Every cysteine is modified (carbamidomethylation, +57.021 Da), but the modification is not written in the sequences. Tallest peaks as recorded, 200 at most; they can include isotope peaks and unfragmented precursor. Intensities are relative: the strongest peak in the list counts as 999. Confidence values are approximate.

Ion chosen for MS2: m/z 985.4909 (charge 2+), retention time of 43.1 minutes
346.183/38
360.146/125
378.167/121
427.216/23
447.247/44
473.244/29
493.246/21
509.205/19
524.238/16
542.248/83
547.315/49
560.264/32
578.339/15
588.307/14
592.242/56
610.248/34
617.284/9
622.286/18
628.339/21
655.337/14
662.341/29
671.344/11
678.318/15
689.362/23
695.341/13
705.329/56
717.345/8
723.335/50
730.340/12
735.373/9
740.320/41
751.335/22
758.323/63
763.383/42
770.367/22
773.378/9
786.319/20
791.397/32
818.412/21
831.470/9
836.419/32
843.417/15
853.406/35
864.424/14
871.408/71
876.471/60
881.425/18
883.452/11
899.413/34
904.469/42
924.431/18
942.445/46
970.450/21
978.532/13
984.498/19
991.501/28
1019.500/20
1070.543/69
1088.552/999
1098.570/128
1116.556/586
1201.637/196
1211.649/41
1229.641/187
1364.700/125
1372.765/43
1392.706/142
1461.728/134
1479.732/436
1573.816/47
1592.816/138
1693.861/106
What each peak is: 547.315 y5 | 662.341 y6 +D | 763.383 y7 +T | 876.471 y8 +L | 991.501 y9 +D | 1088.552 y10 +P | 1201.637 y11 +L | 1364.700 y12 +Y | 1479.732 y13 +S(+27.99) | 1592.816 y14 +L | 1693.861 y15 +T | 378.167 b3 +FET | 1070.543 y10-H2O | 1461.728 y13-H2O | 473.244 b4-H2O | 751.335 b6-H2O | 864.424 b7-H2O | 542.248 PDLTD internal
Proposed sequence: FETLS(+27.99)YLPDLTDSELAK, 85%; or something else, 15%
Formula: C89H136N18O32; Theoretical neutral mass: 1968.9568 Da; Matched intensity: 52%; Neutral mass: 1968.967 Da; Order not fixed by the main ion series: F1-E2, S13-K17

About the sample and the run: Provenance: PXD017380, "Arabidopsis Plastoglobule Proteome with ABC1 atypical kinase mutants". organism=Arabidopsis thaliana. Recorded for this sample: strain: Col-0; time: 2.5 weeks growth; medium: soil, 16 hour photoperiod. Protease: trypsin. Spectra from Q Exactive.